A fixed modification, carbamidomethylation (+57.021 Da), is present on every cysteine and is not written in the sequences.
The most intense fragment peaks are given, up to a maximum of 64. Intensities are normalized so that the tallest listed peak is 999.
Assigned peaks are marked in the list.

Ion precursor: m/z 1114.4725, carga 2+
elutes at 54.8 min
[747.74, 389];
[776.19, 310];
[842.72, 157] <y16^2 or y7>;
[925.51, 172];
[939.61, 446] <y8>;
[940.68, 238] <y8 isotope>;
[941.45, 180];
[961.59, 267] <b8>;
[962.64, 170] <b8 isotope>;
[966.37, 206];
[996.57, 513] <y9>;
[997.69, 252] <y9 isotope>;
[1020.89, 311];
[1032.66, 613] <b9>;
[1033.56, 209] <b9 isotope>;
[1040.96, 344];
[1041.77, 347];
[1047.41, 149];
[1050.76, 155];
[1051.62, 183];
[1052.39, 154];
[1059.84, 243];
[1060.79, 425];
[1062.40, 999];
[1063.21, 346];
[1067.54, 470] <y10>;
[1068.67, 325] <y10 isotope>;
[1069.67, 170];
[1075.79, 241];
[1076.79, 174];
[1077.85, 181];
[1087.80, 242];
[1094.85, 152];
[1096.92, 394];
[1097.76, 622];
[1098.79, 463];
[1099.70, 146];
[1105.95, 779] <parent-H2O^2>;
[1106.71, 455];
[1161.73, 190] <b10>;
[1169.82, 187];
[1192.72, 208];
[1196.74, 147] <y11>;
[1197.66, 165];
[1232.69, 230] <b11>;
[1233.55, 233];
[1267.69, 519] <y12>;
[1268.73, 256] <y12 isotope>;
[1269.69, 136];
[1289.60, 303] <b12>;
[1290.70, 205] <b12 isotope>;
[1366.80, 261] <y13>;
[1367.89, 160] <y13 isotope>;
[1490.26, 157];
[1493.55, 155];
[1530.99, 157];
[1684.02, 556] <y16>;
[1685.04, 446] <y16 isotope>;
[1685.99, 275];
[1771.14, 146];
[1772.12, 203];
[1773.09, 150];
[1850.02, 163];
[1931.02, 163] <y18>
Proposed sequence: CHCSPGYVAEAGPPHCTAKE (99%)
Modified residues: only the fixed ones; Molecular formula: C92H138N28O31S3; Calculated monoisotopic mass: 2226.9245 Da; Matched intensity: 43%; Backbone bonds with an ion: 8 of 19; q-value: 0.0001; From protein: Latent-transforming growth factor beta-binding protein 2 (LTBP2, Q14767)

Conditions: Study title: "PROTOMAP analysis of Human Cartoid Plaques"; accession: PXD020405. The origin of the sample is Homo sapiens. Sample details: material: carotid atherosclerotic plaque tissue; clinical group: carotid atherosclerosis; method: SDS-PAGE in-gel tryptic digest, label-free LC-MS/MS; fraction: gel band 1. Digest: trypsin. Ion dissociation was performed by CID. Expect fragment mass errors of up to 0.5 m/z.